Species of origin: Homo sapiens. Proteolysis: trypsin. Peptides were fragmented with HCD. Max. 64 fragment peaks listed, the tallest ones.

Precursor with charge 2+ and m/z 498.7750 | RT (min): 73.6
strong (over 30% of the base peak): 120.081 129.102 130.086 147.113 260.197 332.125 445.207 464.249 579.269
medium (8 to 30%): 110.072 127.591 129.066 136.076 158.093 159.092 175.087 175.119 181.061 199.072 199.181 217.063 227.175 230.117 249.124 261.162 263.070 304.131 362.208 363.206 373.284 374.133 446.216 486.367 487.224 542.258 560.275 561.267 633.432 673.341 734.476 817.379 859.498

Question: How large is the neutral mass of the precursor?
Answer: Take the m/z, subtract 1.00728, multiply what remains by 2, and you get 995.535 Da.

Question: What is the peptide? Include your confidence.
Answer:
#1 M(ox)DTFLLIK, 99%

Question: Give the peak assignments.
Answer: y1 147.113; y1-NH3 130.086; y1-H2O 129.102; y2 260.197; imm(F) 120.081; y3 373.284; b2-CH4SO 199.072; y5 633.432; b2 263.070; y6 734.476; int(TFL) 362.208; y4 486.367; b5-CH4SO 560.275